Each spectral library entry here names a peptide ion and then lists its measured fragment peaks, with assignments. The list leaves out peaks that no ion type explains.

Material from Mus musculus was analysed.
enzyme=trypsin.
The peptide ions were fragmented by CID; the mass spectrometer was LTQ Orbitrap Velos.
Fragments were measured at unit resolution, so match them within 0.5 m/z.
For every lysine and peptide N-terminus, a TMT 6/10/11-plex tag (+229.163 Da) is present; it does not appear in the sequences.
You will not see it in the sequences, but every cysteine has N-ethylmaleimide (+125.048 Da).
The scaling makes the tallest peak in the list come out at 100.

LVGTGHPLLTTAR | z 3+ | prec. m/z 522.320
  386.4 | 81 [y7++]
  398.0 | 96 [b6++]
  442.3 | 6 [b2]
  448.2 | 20 [y4]
  449.2 | 7 [y4 isotope]
  503.0 | 25 [b8++]
  516.6 | 34 [prec-H2O+++]
  559.7 | 16 [b9++]
  561.3 | 48 [y5]
  600.4 | 11 [b4]
  657.4 | 56 [b5]
  658.4 | 30 [b5 isotope]
  674.4 | 19 [y6]
  771.5 | 100 [y7]
  794.4 | 47 [b6]
Probability: 99%

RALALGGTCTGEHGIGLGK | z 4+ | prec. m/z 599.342
  376.3 | 4 [y1]
  433.3 | 20 [y2]
  434.3 | 7 [y2 isotope]
  541.5 | 21 [b13+++]
  546.4 | 7 [y3]
  547.4 | 3 [y3 isotope]
  560.7 | 100 [b14+++]
  603.4 | 2 [y4]
  617.4 | 39 [b16+++]
  655.1 | 15 [b17+++]
  716.5 | 5 [y5]
  743.2 | 25 [b12++]
  773.5 | 8 [y6]
Probability: 99%